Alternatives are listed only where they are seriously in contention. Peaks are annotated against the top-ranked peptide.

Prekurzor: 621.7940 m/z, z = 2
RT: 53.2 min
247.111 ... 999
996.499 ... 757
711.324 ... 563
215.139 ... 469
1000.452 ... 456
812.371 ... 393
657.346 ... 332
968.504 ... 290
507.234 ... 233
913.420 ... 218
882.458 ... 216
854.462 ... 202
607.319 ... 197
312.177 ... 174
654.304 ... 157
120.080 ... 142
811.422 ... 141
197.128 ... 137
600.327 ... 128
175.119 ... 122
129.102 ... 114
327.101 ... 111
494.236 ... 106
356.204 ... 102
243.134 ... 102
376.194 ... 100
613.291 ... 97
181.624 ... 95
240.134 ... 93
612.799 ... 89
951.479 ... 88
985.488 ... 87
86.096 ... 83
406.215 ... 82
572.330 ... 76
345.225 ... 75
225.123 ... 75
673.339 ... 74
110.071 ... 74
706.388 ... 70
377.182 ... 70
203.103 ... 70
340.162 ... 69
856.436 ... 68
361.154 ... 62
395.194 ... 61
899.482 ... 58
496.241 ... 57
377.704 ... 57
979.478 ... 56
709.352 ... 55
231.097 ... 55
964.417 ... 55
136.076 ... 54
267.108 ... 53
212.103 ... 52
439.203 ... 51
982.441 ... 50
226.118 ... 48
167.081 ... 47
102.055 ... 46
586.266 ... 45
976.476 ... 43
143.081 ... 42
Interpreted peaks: 86.096 L/I immonium, 102.055 a1+, 120.080 F immonium, 175.119 y1+, 215.139 a2+, 225.123 b2-H2O+, 243.134 b2+, 376.194 y3+, 507.234 y4+, 654.304 y5+, 711.324 y6+, 812.371 y7+, 913.420 y8+, 982.441 y9-H2O+, 1000.452 y9+
Top hit: ELSTTGFMSNR (prob. 0.99)
Chemical formula: C51H83N15O19S | Mass error: +1.9 ppm | Matched intensity: 34% | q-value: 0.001 | Precursor neutral mass: 1241.573 Da | Order taken from the database: E1-L2, S9-N10

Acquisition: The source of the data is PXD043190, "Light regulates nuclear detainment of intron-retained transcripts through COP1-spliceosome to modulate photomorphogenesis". The sample was sourced from Arabidopsis thaliana. The study asks how light and the E3 ligase COP1 control intron retention and nuclear detainment of intron-retained transcripts through the spliceosome during Arabidopsis seedling photomorphogenesis. For this proteomics part, tagged dominant cop1-6 suppressor proteins (DCS1–DCS6) were immunoprecipitated from overexpression lines, and co-purified proteins were identified to define the DCS interactomes and their links to the spliceosome. Sample details: genotype: DCS3 overexpression (HA tag); treatment: immunoprecipitation bait DCS3 (HA tag). Protein digestion was performed with trypsin. Instrument = Orbitrap Fusion; fragmentation = HCD.